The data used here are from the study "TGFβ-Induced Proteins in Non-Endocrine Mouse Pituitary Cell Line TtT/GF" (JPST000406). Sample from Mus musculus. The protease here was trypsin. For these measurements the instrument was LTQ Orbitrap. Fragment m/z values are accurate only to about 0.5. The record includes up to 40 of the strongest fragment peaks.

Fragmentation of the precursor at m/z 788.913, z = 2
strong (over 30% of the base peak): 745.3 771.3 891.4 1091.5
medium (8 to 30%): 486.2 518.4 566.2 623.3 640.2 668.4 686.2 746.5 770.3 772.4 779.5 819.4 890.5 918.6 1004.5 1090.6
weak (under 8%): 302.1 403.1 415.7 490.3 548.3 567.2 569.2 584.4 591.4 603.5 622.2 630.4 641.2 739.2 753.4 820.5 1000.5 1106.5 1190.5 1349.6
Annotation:
486.2: b5
567.2: y5
668.4: b7-18
686.2: b7
891.4: y8
1004.5: y9
1091.5: y10
1190.5: y11
Possible identities:
1. GDVDVSIPNIEGDLK(+6) [0.90]
PTMs: a heavy SILAC label on K15
Bond coverage: 5 of 14
Taxon: Mus musculus
Order taken from the database: G1-D4, P8-I10, E11-K15